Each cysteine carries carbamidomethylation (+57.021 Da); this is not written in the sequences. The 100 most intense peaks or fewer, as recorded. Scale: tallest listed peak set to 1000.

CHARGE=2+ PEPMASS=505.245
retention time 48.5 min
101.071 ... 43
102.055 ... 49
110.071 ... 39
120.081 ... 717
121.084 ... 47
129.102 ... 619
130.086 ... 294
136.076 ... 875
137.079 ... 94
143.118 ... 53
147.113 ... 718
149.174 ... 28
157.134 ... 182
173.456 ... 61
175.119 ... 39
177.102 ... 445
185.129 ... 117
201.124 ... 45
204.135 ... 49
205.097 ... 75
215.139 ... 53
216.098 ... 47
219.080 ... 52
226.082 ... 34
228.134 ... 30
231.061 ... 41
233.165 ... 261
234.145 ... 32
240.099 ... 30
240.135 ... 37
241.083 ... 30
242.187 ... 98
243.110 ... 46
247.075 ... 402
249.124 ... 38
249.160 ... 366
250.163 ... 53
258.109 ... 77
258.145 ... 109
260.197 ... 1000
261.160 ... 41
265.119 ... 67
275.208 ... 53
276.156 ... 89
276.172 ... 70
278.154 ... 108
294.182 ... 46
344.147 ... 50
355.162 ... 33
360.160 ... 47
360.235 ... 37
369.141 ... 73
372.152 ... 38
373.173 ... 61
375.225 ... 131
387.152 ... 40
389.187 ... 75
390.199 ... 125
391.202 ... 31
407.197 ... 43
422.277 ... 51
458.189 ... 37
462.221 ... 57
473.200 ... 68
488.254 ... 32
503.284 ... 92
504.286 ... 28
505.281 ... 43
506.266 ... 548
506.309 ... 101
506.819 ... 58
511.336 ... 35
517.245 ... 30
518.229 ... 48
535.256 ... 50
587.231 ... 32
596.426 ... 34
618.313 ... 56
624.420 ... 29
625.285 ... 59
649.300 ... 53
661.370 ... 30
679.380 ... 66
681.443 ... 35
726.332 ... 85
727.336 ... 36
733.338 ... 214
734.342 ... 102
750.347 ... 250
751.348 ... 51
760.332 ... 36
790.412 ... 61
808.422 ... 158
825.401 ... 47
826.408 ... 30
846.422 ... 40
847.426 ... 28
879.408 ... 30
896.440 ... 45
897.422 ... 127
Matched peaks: 147.11 -> y1 | 276.16 -> y2 | 390.20 -> y3 | 503.28 -> y4 | 618.31 -> y5 | 733.34 -> y6 | 846.42 -> y7 | 129.10 -> y1-H2O | 130.09 -> y1-NH3 | 258.15 -> y2-H2O | 373.17 -> y3-NH3 | 249.16 -> a2 | 344.15 -> IDD internal | 458.19 -> DDLN internal | 102.06 -> E immonium | 136.08 -> Y immonium | 137.08 -> Y immonium isotope | 250.16 -> a2 isotope | 391.20 -> y3 isotope | 504.29 -> y4 isotope | 734.34 -> y6 isotope | 847.43 -> y7 isotope
Assignment: YIDDLNEK
Estimated confidence: high
Modifications: none | Formula: C44H68N10O17 | Theoretical neutral mass: 1008.4764 Da | Matched intensity: 35% | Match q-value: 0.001 | Protein match: Anaerobic ribonucleoside-triphosphate reductase (nrdD, D5RA83) | Residues: 247-254 | Organism: Fusobacterium nucleatum

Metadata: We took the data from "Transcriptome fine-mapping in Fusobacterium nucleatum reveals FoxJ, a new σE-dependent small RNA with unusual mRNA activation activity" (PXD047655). Taxonomy: Fusobacterium nucleatum subsp. nucleatum ATCC 23726. The sample was digested using trypsin. The instrument was Orbitrap Fusion, and the fragmentation method was HCD.